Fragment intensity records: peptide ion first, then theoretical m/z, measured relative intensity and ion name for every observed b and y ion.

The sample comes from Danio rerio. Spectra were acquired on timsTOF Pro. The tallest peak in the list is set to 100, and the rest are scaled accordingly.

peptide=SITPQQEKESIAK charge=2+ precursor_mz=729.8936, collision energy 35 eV
201.1234 19 b2
218.1499 56 y2
302.1711 100 b3
331.2340 22 y3
399.2238 51 b4
418.2660 91 y4
527.2824 19 b5
547.3086 33 y5
655.3409 12 b6
675.4036 68 y6
784.3835 20 b7
804.4462 99 y7
912.4785 28 b8
932.5048 87 y8
1041.5211 46 b9
1060.5634 8 y9
1128.5531 11 b10
1157.6161 74 y10
1241.6372 16 b11
1258.6638 16 y11
1312.6743 32 b12

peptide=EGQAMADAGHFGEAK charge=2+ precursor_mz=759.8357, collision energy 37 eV
218.1499 13 y2
315.1299 100 b3
347.1925 31 y3
386.1670 64 b4
404.2140 22 y4
517.2075 19 b5
551.2824 51 y5
588.2446 27 b6
688.3413 14 y6
703.2715 29 b7
745.3628 27 y7
774.3087 15 b8
816.3999 46 y8
831.3301 18 b9
931.4268 10 y9
968.3890 5 b10
1002.4639 36 y10
1115.4575 11 b11
1133.5044 32 y11
1172.4789 13 b12
1204.5415 16 y12
1332.6001 28 y13

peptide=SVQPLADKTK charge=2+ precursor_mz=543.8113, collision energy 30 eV
315.1663 28 b3
376.2554 37 y3
491.2824 11 y4
525.3031 25 b5
562.3195 8 y5
596.3402 4 b6
675.4036 7 y6
711.3672 30 b7
772.4564 100 y7
900.5149 13 y8

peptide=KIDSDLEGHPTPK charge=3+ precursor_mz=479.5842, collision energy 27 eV
244.1656 41 y2
290.1661 60 y5(2+)
345.2133 38 y3
357.2133 42 b3
429.7138 29 b8(2+)
439.7402 55 y8(2+)
442.2660 72 y4
444.2453 44 b4
498.2433 10 b9(2+)
546.7697 49 b10(2+)
559.2722 65 b5
579.3250 24 y5
597.2935 47 b11(2+)
598.2831 52 y11(2+)
636.3464 45 y6
645.8199 100 b12(2+)
654.8251 24 y12(2+)
672.3563 46 b6
765.3890 85 y7
801.3989 56 b7
858.4203 34 b8
878.4730 23 y8
993.5000 11 y9
995.4792 25 b9

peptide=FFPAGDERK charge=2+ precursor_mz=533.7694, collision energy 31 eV
295.1441 7 b2
303.2139 20 y2
432.2565 27 y3
547.2834 16 y4
604.3049 49 y5
675.3420 100 y6
772.3948 87 y7
919.4632 5 y8